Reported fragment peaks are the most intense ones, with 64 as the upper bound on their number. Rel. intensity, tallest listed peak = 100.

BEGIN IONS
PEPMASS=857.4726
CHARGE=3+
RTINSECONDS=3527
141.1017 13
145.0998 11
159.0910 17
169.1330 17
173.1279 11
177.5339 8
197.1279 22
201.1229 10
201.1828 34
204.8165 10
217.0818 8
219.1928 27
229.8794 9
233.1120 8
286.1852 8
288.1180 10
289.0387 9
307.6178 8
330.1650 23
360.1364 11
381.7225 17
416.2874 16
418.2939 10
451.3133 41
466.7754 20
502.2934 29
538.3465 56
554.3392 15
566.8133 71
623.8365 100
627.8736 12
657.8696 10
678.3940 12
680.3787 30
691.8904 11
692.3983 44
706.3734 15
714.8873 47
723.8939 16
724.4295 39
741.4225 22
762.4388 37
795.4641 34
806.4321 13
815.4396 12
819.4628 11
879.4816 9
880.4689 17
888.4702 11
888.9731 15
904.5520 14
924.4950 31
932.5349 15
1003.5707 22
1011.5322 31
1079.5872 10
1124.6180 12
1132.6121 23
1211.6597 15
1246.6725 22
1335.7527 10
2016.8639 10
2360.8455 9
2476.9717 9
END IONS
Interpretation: [+304.2054]-RVSN[+0.9840]GLAENLSLSEAWSK[+304.2054] (prob. 98%)
PTMs: an iTRAQ 8-plex tag on the N-terminus, deamidation on N4 and an iTRAQ 8-plex tag on K18
Theoretical neutral mass: 2569.3961 Da
Bonds covered: 14 of 17
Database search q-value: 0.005
Interpreted peaks: 451.3133 (y1), 538.3465 (y2), 724.4295 (y3), 795.4641 (y4), 924.4950 (y5), 1011.5322 (y6), 1124.6180 (y7), 1211.6597 (y8), 762.4388 (b4), 381.7225 (b4(2+)), 819.4628 (b5), 932.5349 (b6), 466.7754 (b6(2+)), 1003.5707 (b7), 502.2934 (b7(2+)), 1132.6121 (b8), 566.8133 (b8(2+)), 1246.6725 (b9), 623.8365 (b9(2+)), 680.3787 (b10(2+)), 723.8939 (b11(2+)), 888.4702 (b14(2+)), 714.8873 (b11-H2O(2+)), 815.4396 (b13-NH3(2+)), 904.5520 (a6), 173.1279 (LS-CO internal), 201.1229 (LS internal), 217.0818 (SE internal), 288.1180 (SEA internal), 330.1650 (LSE internal), 159.0910 (immonium W), 888.9731 (b14(2+)+i)

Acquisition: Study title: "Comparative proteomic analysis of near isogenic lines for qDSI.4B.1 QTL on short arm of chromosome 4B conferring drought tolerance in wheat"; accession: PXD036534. Organism(s): Triticum aestivum. Experimental condition: strain: near-isogenic line pair qDSI.4B.1-8; material: flag leaf; time: 7 days after anthesis; fraction: 8. Enzyme: trypsin. Instrument = Q Exactive HF.